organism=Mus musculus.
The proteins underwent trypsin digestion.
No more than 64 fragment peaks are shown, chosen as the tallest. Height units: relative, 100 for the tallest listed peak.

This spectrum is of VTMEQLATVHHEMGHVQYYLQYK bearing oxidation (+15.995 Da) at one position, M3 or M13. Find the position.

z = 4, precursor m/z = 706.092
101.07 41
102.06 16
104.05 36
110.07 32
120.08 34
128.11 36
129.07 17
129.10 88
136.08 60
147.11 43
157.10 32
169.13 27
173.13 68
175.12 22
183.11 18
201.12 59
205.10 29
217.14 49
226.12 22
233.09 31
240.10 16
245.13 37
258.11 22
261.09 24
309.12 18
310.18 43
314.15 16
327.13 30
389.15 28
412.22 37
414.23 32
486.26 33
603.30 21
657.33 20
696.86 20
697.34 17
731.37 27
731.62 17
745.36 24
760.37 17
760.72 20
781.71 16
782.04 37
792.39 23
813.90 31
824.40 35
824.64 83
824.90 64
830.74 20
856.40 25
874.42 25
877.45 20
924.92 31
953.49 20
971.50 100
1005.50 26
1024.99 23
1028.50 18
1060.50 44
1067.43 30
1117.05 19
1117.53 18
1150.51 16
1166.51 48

Placement on M13 fits y13++ at 856.40, y14++ at 924.92 and y17++ at 1060.50; placement on M3 does not. The site turns out to be M13: VTMEQLATVHHEM(ox)GHVQYYLQYK.

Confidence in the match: 99%
Fragment assignments:
  101.07 immonium Q
  102.06 immonium E
  104.05 immonium M
  110.07 immonium H
  129.10 y1-H2O
  136.08 immonium Y
  147.11 y1
  173.13 a2
  183.11 b2-H2O
  201.12 b2
  310.18 y2
  314.15 b3-H2O
  389.15 internal MEQ
  824.40 y13-CH4SO++
  824.90 y13-CH4SO++ isotope
  830.74 y20+++
  856.40 y13++
  874.42 b8
  877.45 y6
  924.92 y14++
  1005.50 y7
  1024.99 y16++
  1028.50 y17-CH4SO++
  1060.50 y17++
  1117.05 y18++